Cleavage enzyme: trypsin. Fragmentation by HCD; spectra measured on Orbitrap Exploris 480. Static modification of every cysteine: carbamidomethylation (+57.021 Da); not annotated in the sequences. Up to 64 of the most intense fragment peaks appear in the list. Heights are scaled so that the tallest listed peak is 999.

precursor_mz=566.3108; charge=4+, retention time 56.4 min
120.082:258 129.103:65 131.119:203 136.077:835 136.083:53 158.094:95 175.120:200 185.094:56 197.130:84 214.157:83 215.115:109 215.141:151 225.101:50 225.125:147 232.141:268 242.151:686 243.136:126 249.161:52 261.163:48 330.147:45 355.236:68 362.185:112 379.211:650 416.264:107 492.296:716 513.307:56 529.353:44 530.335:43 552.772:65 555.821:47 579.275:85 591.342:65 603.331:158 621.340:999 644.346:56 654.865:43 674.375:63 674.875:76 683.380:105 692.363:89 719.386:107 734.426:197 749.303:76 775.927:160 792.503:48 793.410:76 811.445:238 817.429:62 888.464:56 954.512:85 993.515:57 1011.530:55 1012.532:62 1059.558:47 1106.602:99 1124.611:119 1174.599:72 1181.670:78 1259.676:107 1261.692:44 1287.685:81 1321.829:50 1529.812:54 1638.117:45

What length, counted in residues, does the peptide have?
The peptide has 20 residues.

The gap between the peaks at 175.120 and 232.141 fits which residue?
The gap equals 57.021 and corresponds to glycine (G), which has a residue mass of 57.021.

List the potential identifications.
IQIGTQAIERAPSYIEIFGR, 99%

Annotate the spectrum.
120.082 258 immonium F
129.103 65 unknown
131.119 203 unknown
136.077 835 immonium Y
136.083 53 unknown
158.094 95 y1-17
175.120 200 y1
185.094 56 internal PS
197.130 84 unknown
214.157 83 a2
215.115 109 y2-17
215.141 151 internal IE-28
225.101 50 unknown
225.125 147 b2-17
232.141 268 y2
242.151 686 b2
243.136 126 internal IE
249.161 52 unknown
261.163 48 internal IF
330.147 45 unknown
355.236 68 b3
362.185 112 y3-17
379.211 650 y3
416.264 107 unknown
492.296 716 y4
513.307 56 b5
529.353 44 unknown
530.335 43 unknown
552.772 65 unknown
555.821 47 b10^2
579.275 85 unknown
591.342 65 b11^2
603.331 158 y5-18
621.340 999 y5
644.346 56 unknown
654.865 43 y11^2
674.375 63 y18^3
674.875 76 b13-17^2
683.380 105 b13^2
692.363 89 unknown
719.386 107 y12^2
734.426 197 y6
749.303 76 unknown
775.927 160 y13^2
792.503 48 unknown
793.410 76 unknown
811.445 238 y14^2
817.429 62 unknown
888.464 56 unknown
954.512 85 y17^2
993.515 57 unknown
1011.530 55 unknown
1012.532 62 unknown
1059.558 47 unknown
1106.602 99 unknown
1124.611 119 unknown
1174.599 72 unknown
1181.670 78 b11
1259.676 107 unknown
1261.692 44 b12-17
1287.685 81 unknown
1321.829 50 unknown
1529.812 54 unknown
1638.117 45 unknown